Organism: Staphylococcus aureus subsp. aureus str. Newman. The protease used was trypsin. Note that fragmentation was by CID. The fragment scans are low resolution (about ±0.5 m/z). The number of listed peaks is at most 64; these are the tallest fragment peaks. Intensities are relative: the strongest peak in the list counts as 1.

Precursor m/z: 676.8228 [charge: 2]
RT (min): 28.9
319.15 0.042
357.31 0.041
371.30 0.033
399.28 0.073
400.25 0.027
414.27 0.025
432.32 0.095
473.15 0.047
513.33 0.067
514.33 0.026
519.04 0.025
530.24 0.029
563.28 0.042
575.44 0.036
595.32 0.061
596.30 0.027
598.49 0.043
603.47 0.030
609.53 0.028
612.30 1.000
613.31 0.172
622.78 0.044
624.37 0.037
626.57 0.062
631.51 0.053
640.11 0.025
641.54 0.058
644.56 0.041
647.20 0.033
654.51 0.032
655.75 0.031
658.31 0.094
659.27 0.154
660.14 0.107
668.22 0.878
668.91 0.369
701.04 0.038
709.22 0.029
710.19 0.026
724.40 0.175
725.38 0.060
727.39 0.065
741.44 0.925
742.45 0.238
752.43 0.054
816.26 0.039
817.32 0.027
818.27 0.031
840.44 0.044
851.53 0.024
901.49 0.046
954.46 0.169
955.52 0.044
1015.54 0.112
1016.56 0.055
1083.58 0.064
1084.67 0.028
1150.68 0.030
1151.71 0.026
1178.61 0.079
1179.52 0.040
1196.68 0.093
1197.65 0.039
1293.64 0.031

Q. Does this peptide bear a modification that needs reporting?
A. Yes, as follows: carbamidomethylation on C7.

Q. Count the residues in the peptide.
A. 10 residues in total.

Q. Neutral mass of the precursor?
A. It is 1351.631 Da, since (m/z − 1.00728) × 2 gives that value.

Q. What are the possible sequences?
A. RLENLDC[Carbamidomethyl]NYR
Assignment confidence: confident, 99%

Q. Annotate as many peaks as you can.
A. 371.30 is a3; 399.28 is b3; 400.25 is b3 13C; 513.33 is b4; 514.33 is b4 13C; 595.32 is y4-NH3; 596.30 is y4-NH3 13C; 598.49 is a5; 612.30 is y4; 613.31 is y4 13C; 626.57 is b5; 668.22 is parent-H2O^2; 724.40 is b6-NH3; 725.38 is b6-NH3 13C; 727.39 is y5; 741.44 is b6; 742.45 is b6 13C; 840.44 is y6; 901.49 is b7; 954.46 is y7; 955.52 is y7 13C; 1015.54 is b8; 1016.56 is b8 13C; 1083.58 is y8; 1084.67 is y8 13C; 1196.68 is y9; 1197.65 is y9 13C

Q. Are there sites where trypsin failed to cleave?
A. 1: after R1.

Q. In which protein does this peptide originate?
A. Capsular polysaccharide biosynthesis protein CapI (capI, A0A0H3KA17), residues 45 to 54.